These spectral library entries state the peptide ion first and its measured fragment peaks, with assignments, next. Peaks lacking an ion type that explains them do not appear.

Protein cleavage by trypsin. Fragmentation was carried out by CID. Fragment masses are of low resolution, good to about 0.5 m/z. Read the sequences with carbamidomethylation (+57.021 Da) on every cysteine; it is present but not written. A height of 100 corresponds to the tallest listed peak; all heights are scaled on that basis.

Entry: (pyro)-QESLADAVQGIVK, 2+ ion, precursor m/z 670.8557
416.17 -- 11 y4
512.18 -- 15 b5
544.35 -- 17 y5
661.52 -- 100 precursor-H2O^2
698.35 -- 12 b7
714.47 -- 27 y7
715.38 -- 13 y7+i
797.35 -- 24 b8
829.48 -- 31 y8
900.50 -- 18 y9
Confidence in the match: 99%

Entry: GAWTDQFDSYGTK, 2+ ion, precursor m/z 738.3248
555.25 -- 17 y5
641.35 -- 17 b6-H2O
659.27 -- 11 b6
670.30 -- 26 y6
674.32 -- 93 y11^2
729.45 -- 100 precursor-H2O^2
817.36 -- 21 y7
945.34 -- 22 y8
1060.44 -- 35 y9
1061.49 -- 11 y9+i
1161.49 -- 31 y10
1162.52 -- 11 y10+i
1171.48 -- 12 b10
Confidence in the match: 99%

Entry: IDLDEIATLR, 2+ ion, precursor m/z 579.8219
229.12 -- 12 b2
389.22 -- 33 y3
457.28 -- 9 b4
460.25 -- 56 y4
465.82 -- 12 y8^2
523.20 -- 10 y9^2
570.50 -- 100 precursor-H2O^2
573.32 -- 30 y5
574.20 -- 8 y5+i
699.32 -- 23 b6
702.46 -- 19 y6
770.41 -- 17 b7
817.44 -- 42 y7
818.38 -- 13 y7+i
930.48 -- 56 y8
931.55 -- 20 y8+i
1045.47 -- 13 y9
Confidence in the match: 99%